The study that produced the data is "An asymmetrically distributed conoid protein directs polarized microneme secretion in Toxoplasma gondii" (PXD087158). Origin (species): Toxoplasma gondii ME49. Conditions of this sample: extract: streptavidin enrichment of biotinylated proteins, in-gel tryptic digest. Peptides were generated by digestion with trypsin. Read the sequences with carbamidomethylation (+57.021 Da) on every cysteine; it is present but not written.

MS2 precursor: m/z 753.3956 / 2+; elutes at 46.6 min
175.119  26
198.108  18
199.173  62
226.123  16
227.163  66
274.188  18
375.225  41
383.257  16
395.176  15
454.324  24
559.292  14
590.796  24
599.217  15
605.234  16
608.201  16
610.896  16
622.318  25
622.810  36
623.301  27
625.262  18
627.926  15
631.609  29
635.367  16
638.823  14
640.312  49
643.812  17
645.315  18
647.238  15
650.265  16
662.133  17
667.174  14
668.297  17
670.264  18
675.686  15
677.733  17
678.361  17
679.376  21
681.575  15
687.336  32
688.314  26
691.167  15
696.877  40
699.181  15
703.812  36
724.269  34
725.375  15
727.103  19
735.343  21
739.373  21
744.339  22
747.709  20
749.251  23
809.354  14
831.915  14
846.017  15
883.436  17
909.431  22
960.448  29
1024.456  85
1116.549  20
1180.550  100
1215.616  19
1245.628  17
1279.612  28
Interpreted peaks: y10 1180.550 | y8 1024.456 | y11++ 640.312 | y11 1279.612 | y1 175.119 | y7 909.431 | y10-CH4SO 1116.549 | y11-CH4SO 1215.616 | y2 274.188
Peptide candidates:
#1 LLVGVDCM[+15.9949]QVTVR | near certain, 99%
Formula: C63H112N18O20S2
Source protein: holo-[acyl-carrier-protein] synthase (TGME49_214440, S8ET05)
Position in protein: 163-175
Measured neutral mass: 1504.777 Da
Residues whose order the peaks leave open: G4-V5, C7-T11